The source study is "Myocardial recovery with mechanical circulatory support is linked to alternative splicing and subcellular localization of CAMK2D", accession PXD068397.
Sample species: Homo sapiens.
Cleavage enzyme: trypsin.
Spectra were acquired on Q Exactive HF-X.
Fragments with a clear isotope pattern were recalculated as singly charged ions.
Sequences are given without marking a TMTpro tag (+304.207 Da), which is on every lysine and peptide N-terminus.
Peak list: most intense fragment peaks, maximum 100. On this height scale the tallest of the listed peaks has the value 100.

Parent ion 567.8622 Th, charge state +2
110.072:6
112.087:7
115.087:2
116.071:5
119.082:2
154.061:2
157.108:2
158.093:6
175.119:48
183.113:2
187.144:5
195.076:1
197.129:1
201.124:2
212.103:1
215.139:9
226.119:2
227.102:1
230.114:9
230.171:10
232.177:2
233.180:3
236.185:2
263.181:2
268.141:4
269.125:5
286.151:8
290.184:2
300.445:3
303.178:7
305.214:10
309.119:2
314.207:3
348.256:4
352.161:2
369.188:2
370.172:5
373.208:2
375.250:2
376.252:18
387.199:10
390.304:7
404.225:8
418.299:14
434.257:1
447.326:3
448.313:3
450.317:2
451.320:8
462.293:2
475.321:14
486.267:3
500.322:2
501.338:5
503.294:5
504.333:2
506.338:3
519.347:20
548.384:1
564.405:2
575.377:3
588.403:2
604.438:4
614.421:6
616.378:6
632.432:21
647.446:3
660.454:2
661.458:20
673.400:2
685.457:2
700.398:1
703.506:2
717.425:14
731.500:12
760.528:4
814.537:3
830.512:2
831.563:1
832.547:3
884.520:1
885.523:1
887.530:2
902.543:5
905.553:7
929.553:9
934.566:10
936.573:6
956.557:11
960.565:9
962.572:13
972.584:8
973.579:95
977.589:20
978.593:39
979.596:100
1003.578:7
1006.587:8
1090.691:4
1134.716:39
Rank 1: ITIVTQR (confident)
Elemental formula: C44[13C]7H92N12[15N]2O14; Precursor mass error: +0.5 ppm; Matched intensity: 33%; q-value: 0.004; Protein match: Titin (TTN, Q8WZ42); Position in protein: 10312-10318; Taxon: Homo sapiens
Peak identities:
| m/z | ion |
|---|---|
| 175.119 | y1 |
| 1134.716 | precursor |
| 632.432 | b3 |
| 519.347 | b2 |
| 418.299 | b1 |
| 717.425 | y6 |
| 731.500 | b4 |
| 387.199 | y3-NH3 |
| 305.214 | intact tag |
| 286.151 | y2-NH3 |
| 404.225 | y3 |
| 390.304 | a1 |
| 303.178 | y2 |
| 112.087 | imm R-NH3 |
| 158.093 | y1-NH3 |
| 614.421 | b3-H2O |
| 616.378 | y5 |
| 501.338 | b2-H2O |
| 503.294 | y4 |
| 604.438 | a3 |
| 314.207 | int(TIV) |
| 486.267 | y4-NH3 |
| 832.547 | b5 |
| 814.537 | b5-H2O |
| 157.108 | y1-H2O |
| 703.506 | a4 |
| 700.398 | y6-NH3 |